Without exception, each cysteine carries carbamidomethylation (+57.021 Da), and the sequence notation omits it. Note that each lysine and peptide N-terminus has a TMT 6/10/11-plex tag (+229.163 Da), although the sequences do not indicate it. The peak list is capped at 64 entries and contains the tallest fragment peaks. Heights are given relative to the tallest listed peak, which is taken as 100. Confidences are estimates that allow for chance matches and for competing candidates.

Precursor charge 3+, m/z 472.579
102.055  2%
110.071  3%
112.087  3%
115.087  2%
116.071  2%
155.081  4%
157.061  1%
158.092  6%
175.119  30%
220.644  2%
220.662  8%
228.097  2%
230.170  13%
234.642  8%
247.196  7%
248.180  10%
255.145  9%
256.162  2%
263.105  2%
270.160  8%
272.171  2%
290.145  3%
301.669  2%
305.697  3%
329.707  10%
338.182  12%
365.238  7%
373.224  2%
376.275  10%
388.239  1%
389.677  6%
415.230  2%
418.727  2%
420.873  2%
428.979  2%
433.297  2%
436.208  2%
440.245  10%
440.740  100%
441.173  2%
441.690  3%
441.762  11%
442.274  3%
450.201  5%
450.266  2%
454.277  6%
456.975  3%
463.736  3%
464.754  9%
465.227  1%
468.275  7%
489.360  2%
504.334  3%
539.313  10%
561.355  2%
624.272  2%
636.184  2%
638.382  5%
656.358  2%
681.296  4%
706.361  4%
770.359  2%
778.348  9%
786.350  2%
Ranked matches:
* THAVPGNGDYR	0.99
Formula: C58[13C]4H95N18[15N]O19
Calculated mass: 1414.7156 Da
Share of listed intensity explained: 32%
Backbone bonds with an ion: 7 of 10
Precursor neutral mass: 1414.715 Da
Order not shown by the fragments: T1-H2, N7-D9
Annotation:
y1: 175.119
y2: 338.182
y5: 624.272
y6: 681.296
y7: 778.348
y7^2+: 389.677
b2: 468.275
b2^2+: 234.642
b3: 539.313
b3^2+: 270.160
b4: 638.382
y1-NH3: 158.092
b2-H2O: 450.266
internal PGNGD: 441.173
imm H: 110.071
imm R-NH3: 112.087
cleaved tag: 230.170

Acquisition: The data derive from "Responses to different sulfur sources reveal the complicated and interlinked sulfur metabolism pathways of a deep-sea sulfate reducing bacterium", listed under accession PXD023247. Species sampled: Oceanidesulfovibrio marinus. Experimental condition: run type: fraction series; strain: CS1; material: cells. Proteolysis was carried out with trypsin. Mass spectrometer Q Exactive Plus, fragmentation HCD.